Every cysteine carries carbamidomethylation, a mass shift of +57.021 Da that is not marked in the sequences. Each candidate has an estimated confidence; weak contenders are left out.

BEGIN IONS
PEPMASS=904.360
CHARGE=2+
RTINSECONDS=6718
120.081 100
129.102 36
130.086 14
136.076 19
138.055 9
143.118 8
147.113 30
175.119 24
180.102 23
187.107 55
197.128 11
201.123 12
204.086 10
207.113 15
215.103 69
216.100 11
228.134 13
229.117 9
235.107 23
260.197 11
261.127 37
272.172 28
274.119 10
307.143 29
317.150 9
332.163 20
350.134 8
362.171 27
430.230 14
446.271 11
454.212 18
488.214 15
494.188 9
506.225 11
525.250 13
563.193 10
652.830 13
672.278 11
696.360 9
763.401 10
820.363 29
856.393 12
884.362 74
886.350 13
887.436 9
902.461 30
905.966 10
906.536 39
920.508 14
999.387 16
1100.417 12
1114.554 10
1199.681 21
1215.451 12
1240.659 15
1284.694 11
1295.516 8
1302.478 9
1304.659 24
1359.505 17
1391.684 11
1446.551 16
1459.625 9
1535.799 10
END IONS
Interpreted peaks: 147.113 (y1), 307.143 (y2), 454.212 (y3), 525.250 (y4), 672.278 (y5), 884.362 (y7), 999.387 (y8), 1359.505 (y12), 1446.551 (y13), 215.103 (b2), 362.171 (b3), 506.225 (b5), 129.102 (y1-H2O), 130.086 (y1-NH3), 820.363 (y7-CH4SO), 1295.516 (y12-CH4SO), 488.214 (b5-H2O), 187.107 (a2), 207.113 (int. FS-CO), 235.107 (int. FS), 120.081 (immonium F)
Peptide matches:
1. DVFSGSDTDPDM[+15.9949]AFCK 99%
Chemical formula: C75H110N18O30S2 | Bond coverage: 11 of 15 | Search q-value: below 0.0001 | Source protein: Multifunctional procollagen lysine hydroxylase and glycosyltransferase LH3 (PLOD3, O60568) | Residues: 480-495 | Species: Homo sapiens | Neutral mass: 1806.705 Da | Order not shown by the fragments: D1-V2, S6-T8, P10-D11

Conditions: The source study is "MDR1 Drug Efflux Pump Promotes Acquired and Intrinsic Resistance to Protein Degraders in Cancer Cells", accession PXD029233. Sample organism: Homo sapiens. Sample conditions: strain: SUM159; material: cancer cells; resistance: MZ1-resistant; extract: total proteome. enzyme=trypsin. Fragmentation type: HCD.